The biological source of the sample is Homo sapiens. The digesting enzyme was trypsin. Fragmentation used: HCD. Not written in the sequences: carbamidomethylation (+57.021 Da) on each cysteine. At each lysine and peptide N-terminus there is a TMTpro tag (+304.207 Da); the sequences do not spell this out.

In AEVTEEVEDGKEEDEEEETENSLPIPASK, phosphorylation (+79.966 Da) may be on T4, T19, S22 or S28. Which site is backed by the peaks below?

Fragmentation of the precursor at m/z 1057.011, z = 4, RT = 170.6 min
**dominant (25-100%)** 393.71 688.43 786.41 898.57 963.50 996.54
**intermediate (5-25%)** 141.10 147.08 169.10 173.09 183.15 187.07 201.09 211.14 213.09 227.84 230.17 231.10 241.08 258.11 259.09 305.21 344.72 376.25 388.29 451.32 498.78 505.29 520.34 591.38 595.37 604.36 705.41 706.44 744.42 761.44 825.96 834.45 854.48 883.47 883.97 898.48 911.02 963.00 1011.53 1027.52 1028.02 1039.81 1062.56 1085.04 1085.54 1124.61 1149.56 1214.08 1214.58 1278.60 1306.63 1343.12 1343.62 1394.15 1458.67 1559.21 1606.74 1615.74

The modification is placed on S28, which gives AEVTEEVEDGKEEDEEEETENSLPIPAS[+79.9663]K. Ion(s) y4^2 at 393.71, y4 at 786.41 and y6 at 996.54: match for S28, no match for S22. The observation of y4^2 at 393.71, y4 at 786.41 and y6 at 996.54 is consistent with S28 and inconsistent with T19. Agreement with y4^2 at 393.71, y4 at 786.41 and b6 at 963.50 is found for S28 but not for T4.

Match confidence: very strong
Fragment annotation: y4-98 at 688.43 | y4^2 at 393.71 | y6-98 at 898.57 | b6 at 963.50 | y4 at 786.41 | y6 at 996.54 | b18^2 iso1 at 1343.62 | y1 at 451.32 | internal LP-28 at 183.15 | y4-98^2 at 344.72 | y2-98 at 520.34 | y3-98 at 591.38 | b2 at 505.29 | b3 at 604.36 | b16^2 iso1 at 1214.58 | y6^2 at 498.78 | b9 at 1306.63 | cleaved tag at 305.21 | b14^2 iso1 at 1085.54 | b5 at 834.45 | b13^2 iso1 at 1028.02 | b11^2 at 898.48 | internal EE-18 at 241.08 | b23-17^2 at 1606.74 | b4 at 705.41 | b17^2 at 1278.60 | b7 at 1062.56 | b18^2 at 1343.12 | internal EE at 259.09 | b1 at 376.25 | b16^2 at 1214.08 | b15^2 at 1149.56 | b14^2 at 1085.04 | internal TE-18 at 213.09 | b13^2 at 1027.52 | internal LP at 211.14 | internal TE at 231.10 | b12^2 at 963.00 | internal PA at 169.10 | internal PA-28 at 141.10